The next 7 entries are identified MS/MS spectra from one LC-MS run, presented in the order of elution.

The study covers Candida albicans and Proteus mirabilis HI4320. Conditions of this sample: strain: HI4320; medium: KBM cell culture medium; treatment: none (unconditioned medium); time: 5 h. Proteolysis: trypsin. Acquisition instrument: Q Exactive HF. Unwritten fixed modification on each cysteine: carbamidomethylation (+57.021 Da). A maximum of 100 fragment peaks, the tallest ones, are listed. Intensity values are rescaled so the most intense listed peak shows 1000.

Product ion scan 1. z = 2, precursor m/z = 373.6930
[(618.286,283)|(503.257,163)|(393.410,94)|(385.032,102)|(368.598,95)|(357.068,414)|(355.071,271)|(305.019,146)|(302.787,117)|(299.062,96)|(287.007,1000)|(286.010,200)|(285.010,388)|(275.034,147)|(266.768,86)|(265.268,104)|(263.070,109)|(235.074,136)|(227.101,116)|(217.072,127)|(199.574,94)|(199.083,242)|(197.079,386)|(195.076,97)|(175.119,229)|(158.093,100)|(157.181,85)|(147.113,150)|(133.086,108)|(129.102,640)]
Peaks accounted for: 175.12 y1 +R | 618.29 y6 | 158.09 y1-NH3
Proposed sequence: KEGEAGR
Chance of being right: 0.90
Other possibilities: none
Formula: C29H51N11O12
Protein: Protein translocase subunit SecY (secY, B4F1K4)

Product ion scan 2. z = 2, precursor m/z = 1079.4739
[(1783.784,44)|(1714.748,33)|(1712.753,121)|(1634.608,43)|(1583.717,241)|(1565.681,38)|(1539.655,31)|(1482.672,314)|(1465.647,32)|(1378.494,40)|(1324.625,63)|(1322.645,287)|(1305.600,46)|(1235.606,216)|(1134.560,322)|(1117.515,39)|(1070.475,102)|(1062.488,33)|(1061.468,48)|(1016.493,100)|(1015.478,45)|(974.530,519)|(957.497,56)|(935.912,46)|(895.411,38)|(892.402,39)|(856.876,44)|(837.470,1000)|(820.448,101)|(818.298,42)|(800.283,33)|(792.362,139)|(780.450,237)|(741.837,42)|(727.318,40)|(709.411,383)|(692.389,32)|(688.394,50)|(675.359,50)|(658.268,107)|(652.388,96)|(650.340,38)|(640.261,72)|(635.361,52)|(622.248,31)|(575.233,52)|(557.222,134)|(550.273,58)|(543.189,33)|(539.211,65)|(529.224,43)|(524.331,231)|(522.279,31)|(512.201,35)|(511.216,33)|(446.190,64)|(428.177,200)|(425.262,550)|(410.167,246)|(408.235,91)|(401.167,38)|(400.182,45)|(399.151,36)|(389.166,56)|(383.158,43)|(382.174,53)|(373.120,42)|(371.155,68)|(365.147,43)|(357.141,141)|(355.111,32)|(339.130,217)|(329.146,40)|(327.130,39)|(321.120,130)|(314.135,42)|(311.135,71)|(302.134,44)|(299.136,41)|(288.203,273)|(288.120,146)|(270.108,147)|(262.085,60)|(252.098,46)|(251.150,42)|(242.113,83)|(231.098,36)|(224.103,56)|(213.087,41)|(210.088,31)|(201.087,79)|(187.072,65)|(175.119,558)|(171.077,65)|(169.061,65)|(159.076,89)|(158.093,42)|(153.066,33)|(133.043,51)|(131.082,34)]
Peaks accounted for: 175.12 y1 +R | 288.20 y2 +L | 425.26 y3 +H | 524.33 y4 +V | 652.39 y5 +Q | 709.41 y6 +G | 780.45 y7 +A | 837.47 y8 +G | 974.53 y9 +H | 1134.56 y10 +C | 1235.61 y11 +T | 1322.65 y12 +S | 1482.67 y13 +C | 741.84 y13++ | 1583.72 y14 +T | 792.36 y14++ | 1712.75 y15 +E | 856.88 y15++ | 1783.78 y16 +A | 892.40 y16++ | 935.91 y17++ +S | 187.07 b2 +EG | 288.12 b3 +T | 446.19 b5 +SA | 575.23 b6 +E | 1378.49 b13 | 1634.61 b16 +AGQ | 158.09 y1-NH3 | 408.24 y3-NH3 | 635.36 y5-NH3 | 692.39 y6-NH3 | 820.45 y8-NH3 | 957.50 y9-NH3 | 1305.60 y12-NH3 | 1465.65 y13-NH3 | 169.06 b2-H2O | 270.11 b3-H2O | 357.14 b4-H2O | 428.18 b5-H2O | 557.22 b6-H2O | 658.27 b7-H2O | 818.30 b8-H2O | 159.08 a2 | 1070.48 precursor-H2O++ | 201.09 int. AE | 213.09 int. ET-H2O | 231.10 int. ET | 251.15 int. HL | 262.09 int. TC | 302.13 int. AET | 389.17 int. TSAE | 133.04 immonium C(cam)
Proposed sequence: EGTSAETCSTCHGAGQVHLR
Chance of being right: 0.99
Other possibilities: none
Formula: C84H136N30O33S2
Protein: Chaperone protein DnaJ (dnaJ, B4F2V6)

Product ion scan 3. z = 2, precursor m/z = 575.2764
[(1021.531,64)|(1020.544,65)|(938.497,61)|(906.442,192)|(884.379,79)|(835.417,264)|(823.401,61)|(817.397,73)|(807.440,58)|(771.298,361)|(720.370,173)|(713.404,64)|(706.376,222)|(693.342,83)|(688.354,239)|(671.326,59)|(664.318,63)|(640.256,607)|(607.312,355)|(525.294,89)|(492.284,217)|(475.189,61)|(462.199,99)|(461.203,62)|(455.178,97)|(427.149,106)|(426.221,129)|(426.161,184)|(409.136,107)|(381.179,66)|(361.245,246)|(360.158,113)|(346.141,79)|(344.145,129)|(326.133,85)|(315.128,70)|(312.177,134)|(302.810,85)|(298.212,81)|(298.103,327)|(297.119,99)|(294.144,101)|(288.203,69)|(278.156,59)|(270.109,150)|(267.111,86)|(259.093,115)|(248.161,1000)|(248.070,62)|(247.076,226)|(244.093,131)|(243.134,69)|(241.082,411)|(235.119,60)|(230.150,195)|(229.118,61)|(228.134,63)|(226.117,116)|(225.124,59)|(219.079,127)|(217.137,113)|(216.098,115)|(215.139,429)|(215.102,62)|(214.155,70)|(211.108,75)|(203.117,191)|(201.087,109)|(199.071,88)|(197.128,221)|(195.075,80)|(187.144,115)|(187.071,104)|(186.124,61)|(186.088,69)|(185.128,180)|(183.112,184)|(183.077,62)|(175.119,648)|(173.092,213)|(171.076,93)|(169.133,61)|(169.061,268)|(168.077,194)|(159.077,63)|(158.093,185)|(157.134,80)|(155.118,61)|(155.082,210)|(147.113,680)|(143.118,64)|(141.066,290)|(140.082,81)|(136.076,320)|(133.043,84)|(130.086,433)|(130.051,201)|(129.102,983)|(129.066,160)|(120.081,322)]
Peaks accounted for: 147.11 y1 +K | 248.16 y2 +T | 361.25 y3 +I | 492.28 y4 +M | 607.31 y5 +D | 706.38 y6 +V | 835.42 y7 +E | 186.09 b2 +QG | 315.13 b3 +E | 129.10 y1-H2O | 130.09 y1-NH3 | 230.15 y2-H2O | 168.08 b2-H2O | 169.06 b2-NH3 | 297.12 b3-H2O | 298.10 b3-NH3 | 426.16 b4-H2O | 427.15 b4-NH3 | 640.26 b6-H2O | 771.30 b7-H2O | 884.38 b8-H2O | 158.09 a2 | 326.13 int. EVD-H2O | 344.15 int. EVD | 346.14 int. VDM | 360.16 int. DMI | 461.20 int. DMIT | 475.19 int. EVDM
Proposed sequence: QGEEVDMITK
Chance of being right: 0.99
Other possibilities: none
Formula: C47H80N12O19S
Protein: Chorismate synthase (aroC, B4EZG9)

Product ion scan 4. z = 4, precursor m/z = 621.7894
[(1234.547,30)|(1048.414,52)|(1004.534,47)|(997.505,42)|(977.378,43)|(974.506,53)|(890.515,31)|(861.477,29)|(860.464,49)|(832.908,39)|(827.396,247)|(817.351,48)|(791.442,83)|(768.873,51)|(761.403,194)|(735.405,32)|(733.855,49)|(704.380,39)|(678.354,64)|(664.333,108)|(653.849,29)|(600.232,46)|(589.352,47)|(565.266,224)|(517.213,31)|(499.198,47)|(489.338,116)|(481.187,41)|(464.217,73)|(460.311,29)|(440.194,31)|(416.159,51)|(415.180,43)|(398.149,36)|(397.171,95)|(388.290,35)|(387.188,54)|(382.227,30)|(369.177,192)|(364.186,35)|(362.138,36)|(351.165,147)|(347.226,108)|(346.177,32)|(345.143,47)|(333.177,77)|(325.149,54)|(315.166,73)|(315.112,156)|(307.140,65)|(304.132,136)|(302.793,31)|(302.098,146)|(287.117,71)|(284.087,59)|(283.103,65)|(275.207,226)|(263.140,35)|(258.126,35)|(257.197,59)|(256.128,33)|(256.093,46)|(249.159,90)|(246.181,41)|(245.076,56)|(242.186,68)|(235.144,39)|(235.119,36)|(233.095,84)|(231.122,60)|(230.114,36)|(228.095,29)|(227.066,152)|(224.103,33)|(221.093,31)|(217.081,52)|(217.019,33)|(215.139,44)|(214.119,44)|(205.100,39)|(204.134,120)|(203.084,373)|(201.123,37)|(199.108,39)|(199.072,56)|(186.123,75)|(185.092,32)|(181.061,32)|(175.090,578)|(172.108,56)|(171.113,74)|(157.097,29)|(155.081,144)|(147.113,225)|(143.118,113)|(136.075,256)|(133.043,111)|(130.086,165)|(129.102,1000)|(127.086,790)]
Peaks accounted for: 147.11 y1 +K | 275.21 y2 +K | 388.29 y3 +L | 489.34 y4 +T | 735.41 y6 +MD | 768.87 y13++ | 832.91 y14++ +Q | 203.08 b2 +AM | 304.13 b3 +T | 129.10 y1-H2O | 130.09 y1-NH3 | 257.20 y2-H2O | 440.19 b5-H2O | 175.09 a2 | 256.13 int. TPG | 315.11 int. PGC | 416.16 int. TPGC | 133.04 immonium C(cam)
Proposed sequence: AMTPGCTTQACGLRDEMDTLKK
Chance of being right: 0.90
Other possibilities: none
Formula: C99H170N30O36S4
Protein: thioredoxin-dependent peroxiredoxin (bcp, B4EY80)

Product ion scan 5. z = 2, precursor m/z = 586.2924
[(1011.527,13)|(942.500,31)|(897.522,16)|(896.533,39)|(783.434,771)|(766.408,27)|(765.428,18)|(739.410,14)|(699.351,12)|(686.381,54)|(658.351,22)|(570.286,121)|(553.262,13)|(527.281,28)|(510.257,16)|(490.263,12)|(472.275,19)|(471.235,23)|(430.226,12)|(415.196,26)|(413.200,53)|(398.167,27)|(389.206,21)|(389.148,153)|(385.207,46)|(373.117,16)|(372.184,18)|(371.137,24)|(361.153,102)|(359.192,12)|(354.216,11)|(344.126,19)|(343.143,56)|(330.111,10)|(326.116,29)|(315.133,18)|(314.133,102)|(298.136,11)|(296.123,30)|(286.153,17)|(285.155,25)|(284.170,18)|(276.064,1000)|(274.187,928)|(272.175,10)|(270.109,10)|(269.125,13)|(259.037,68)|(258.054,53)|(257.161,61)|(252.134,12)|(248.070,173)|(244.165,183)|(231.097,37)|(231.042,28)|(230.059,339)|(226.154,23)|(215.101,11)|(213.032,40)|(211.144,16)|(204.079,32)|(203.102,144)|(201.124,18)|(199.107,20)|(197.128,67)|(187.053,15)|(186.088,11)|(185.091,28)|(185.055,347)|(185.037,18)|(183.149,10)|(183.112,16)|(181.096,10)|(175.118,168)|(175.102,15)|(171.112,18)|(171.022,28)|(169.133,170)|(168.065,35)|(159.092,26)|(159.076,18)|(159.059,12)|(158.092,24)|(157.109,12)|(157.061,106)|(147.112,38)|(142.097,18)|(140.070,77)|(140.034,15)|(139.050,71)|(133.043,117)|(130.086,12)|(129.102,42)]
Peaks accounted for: 175.12 y1 +R | 274.19 y2 +V | 490.26 y4 +TD | 686.38 y6 +VP | 783.43 y7 +P | 276.06 b2 +CD | 389.15 b3 +I | 157.11 y1-H2O | 158.09 y1-NH3 | 257.16 y2-NH3 | 372.18 y3-NH3 | 570.29 y5-NH3 | 285.16 y5-H2O++ | 765.43 y7-H2O | 766.41 y7-NH3 | 258.05 b2-H2O | 371.14 b3-H2O | 133.04 a1 | 248.07 a2 | 361.15 a3 | 169.13 int. PV-CO | 171.11 int. PT-CO | 181.10 int. PT-H2O | 183.15 int. IP-CO | 197.13 int. PV | 199.11 int. PT | 211.14 int. IP | 215.10 int. DV | 296.12 int. PTD-H2O | 314.13 int. PTD | 413.20 int. VPTD | 510.26 int. PVPTD
Proposed sequence: CDIPVPTDVR
Chance of being right: 0.99
Other possibilities: none
Formula: C49H82N14O17S
Protein: Phosphoglycerate kinase (pgk, B4EUH8)
Looks chimeric with: TEGGAVWLDPK [z=2] - 147.11 y1 | 231.10 b2 | 244.17 y2 | 359.19 y3 | 472.28 y4 | 658.35 y5 | 942.50 y9

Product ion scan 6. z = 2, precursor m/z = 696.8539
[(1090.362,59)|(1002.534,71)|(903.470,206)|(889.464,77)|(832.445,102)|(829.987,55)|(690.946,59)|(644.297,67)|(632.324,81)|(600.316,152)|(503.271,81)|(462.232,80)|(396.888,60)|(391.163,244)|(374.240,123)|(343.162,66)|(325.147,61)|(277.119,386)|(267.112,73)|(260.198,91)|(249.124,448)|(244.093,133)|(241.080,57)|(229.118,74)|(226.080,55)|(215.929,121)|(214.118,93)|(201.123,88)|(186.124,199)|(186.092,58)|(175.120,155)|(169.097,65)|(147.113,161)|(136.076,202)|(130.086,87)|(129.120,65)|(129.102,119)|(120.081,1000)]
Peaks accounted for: 147.11 y1 +K | 260.20 y2 +I | 374.24 y3 +N | 632.32 y5 +EE | 832.45 y7 +SL | 903.47 y8 +A | 1002.53 y9 +V | 277.12 b2 +FE | 391.16 b3 +N | 129.10 y1-H2O | 130.09 y1-NH3 | 249.12 a2 | 186.12 int. NV-CO | 201.12 int. SL | 214.12 int. NV | 226.08 int. EN-H2O | 244.09 int. EN | 343.16 int. ENV | 120.08 immonium F
Proposed sequence: FENVASLEENIK
Chance of being right: 0.99
Other possibilities: none
Formula: C61H97N15O22
Protein: Phage protein (PMI3477, B4F2P4)

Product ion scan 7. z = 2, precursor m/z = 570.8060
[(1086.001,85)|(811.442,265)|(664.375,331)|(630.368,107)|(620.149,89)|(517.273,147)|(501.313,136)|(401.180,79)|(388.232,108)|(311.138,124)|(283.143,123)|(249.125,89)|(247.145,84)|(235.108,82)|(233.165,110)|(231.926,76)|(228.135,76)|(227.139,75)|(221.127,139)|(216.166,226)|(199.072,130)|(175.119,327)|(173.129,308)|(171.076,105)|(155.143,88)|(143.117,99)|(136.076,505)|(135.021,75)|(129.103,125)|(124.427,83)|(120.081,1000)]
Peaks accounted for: 175.12 y1 +R | 388.23 y3 +NV | 501.31 y4 +L | 664.38 y5 +Y | 811.44 y6 +F | 199.07 b2-H2O | 228.14 int. LN | 283.14 int. FY-CO | 311.14 int. FY | 120.08 immonium F | 136.08 immonium Y
Proposed sequence: ESLFYLNVR
Chance of being right: 0.99
Other possibilities: none
Formula: C53H81N13O15
Protein: Chaperone protein PmfD (pmfD, P53520)